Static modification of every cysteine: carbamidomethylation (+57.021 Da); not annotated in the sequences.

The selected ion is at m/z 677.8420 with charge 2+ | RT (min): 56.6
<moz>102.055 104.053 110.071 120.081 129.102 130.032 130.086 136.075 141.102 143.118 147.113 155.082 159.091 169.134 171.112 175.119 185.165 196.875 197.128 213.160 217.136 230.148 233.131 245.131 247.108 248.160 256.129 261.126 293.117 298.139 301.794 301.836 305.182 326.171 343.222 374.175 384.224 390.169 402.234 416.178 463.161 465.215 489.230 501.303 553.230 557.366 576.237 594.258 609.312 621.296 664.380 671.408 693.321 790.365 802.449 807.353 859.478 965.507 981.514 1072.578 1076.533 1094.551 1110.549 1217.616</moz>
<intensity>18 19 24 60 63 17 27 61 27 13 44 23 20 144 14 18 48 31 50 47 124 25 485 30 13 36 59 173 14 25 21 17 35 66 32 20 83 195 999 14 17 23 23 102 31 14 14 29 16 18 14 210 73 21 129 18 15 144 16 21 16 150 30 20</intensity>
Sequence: M(+15.99)IEYMGLVPGTK
Est. probability: 99%
Modified residues: oxidation on M1
Chemical formula: C60H99N13O18S2
Monoisotopic mass: 1353.6672 Da
Mass error: +1.6 ppm
Matched intensity: 78%
Protein match: 3-isopropylmalate dehydratase (SMACR_01760, A0A8S8ZY95)
Organism: Sordaria macrospora
Neutral mass: 1353.669 Da
Residues the ladder does not order: M1-I2, G6-L7
Interpreted peaks:
E immonium: 102.06
M immonium: 104.05
y1-H2O: 129.10
y1-NH3: 130.09
Y immonium: 136.08
internal GL-CO: 143.12
y1: 147.11
internal PG: 155.08
internal GL: 171.11
internal LV-CO: 185.17
b2-CH4SO: 197.13
internal LV: 213.16
y2-H2O: 230.15
a2: 233.13
y2: 248.16
internal PGT: 256.13
b2: 261.13
y3: 305.18
b3-CH4SO: 326.17
y4-H2O: 384.22
b3: 390.17
y4: 402.23
internal YMGL: 465.22
b4-CH4SO: 489.23
y5: 501.30
b4: 553.23
y7: 671.41
y8: 802.45
y9: 965.51
y10-H2O: 1076.53
y10: 1094.55

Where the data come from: Source organism: Sordaria macrospora. Experimental condition: strain: R19027 (wild type); genotype: wild type; genome: PRJNA391581; material: mycelium; time: 7 days; medium: BMM liquid medium; method: trypsin digestion, pH 8. Proteolysis: trypsin.